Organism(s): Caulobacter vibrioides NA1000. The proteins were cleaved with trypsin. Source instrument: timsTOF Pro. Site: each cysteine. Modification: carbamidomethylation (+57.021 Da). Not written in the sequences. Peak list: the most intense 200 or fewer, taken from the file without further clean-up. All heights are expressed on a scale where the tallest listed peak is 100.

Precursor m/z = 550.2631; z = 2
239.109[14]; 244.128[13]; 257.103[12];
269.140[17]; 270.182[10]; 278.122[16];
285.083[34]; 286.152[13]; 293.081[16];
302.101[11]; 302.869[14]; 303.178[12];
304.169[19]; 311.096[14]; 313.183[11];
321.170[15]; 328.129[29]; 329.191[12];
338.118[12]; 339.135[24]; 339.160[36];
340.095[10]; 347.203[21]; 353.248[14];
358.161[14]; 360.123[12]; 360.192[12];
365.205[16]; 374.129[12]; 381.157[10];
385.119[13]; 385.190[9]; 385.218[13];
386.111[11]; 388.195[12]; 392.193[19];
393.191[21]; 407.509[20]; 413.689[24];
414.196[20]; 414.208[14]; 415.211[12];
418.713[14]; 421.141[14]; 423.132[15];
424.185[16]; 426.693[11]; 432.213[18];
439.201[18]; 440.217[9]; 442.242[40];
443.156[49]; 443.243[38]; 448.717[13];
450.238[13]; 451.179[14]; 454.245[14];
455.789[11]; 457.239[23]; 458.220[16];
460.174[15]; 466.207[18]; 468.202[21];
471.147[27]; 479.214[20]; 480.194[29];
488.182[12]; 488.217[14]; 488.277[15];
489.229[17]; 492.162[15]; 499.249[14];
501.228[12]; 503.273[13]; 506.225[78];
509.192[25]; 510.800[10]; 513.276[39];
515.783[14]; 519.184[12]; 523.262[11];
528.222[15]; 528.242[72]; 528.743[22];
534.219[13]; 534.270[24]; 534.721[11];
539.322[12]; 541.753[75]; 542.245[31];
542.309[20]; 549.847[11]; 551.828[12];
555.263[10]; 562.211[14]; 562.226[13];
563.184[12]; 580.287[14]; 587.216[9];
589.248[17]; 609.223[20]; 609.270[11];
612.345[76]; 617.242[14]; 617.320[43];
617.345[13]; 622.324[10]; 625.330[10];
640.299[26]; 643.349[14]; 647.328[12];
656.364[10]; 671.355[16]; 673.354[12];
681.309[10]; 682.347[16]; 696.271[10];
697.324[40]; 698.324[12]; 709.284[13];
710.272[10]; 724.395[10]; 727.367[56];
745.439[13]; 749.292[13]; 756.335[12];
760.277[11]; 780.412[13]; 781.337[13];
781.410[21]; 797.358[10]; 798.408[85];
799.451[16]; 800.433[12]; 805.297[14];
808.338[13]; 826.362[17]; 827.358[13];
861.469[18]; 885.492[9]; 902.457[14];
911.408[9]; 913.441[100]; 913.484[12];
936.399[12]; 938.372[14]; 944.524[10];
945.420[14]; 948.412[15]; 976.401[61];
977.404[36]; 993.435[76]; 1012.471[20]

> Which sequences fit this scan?
* WDADVAGHTK: high

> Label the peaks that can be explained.
| m/z | ion |
|---|---|
| 385.218 | y3 |
| 442.242 | y4 |
| 468.202 | b9-H2O²⁺ |
| 513.276 | y5 |
| 612.345 | y6 |
| 727.367 | y7 |
| 798.408 | y8 |
| 913.441 | y9 |

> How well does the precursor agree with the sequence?
The error is +2.0 ppm relative to the theoretical m/z of 550.2620.

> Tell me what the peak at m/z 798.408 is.
The annotation at m/z 798.408 is y8, which stands for the last 8 residues (ADVAGHTK), charge 1+.

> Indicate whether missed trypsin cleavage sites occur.
It has none.

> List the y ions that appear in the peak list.
y3, y4, y5, y6, y7, y8 and y9.